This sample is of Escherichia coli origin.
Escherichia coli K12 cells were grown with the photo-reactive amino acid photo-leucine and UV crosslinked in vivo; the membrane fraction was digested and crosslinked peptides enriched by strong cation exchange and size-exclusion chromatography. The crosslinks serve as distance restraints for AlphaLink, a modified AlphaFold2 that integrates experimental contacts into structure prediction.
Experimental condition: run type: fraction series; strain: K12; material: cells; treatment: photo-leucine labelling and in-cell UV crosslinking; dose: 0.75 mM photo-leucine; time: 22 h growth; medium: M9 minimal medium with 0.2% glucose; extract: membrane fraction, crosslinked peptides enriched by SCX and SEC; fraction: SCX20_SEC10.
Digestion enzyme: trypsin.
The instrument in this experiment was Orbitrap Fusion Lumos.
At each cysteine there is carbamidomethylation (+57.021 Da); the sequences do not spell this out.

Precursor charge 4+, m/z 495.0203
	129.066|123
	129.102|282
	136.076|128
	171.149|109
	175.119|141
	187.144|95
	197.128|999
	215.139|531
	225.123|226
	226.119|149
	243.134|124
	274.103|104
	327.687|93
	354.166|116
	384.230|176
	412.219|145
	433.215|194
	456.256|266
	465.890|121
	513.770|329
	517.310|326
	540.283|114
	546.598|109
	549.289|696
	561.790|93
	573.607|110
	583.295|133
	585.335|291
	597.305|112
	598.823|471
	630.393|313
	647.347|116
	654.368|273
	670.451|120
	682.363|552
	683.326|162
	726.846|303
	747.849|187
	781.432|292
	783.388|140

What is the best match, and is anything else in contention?
GNARPSVVVADSGHLTQLR (confidence 99%)

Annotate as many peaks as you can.
175.119 [y1] | 517.310 [y4] | 630.393 [y5] | 384.230 [y6^2] | 456.256 [y8^2] | 513.770 [y9^2] | 549.289 [y10^2] | 598.823 [y11^2] | 583.295 [b6] | 682.363 [b7] | 781.432 [b8] | 540.283 [y10-H2O^2] | 597.305 [b13-NH3^2] | 654.368 [a7] | 187.144 [int LT-CO] | 197.128 [int LT-H2O] | 215.139 [int LT] | 274.103 [int ADS]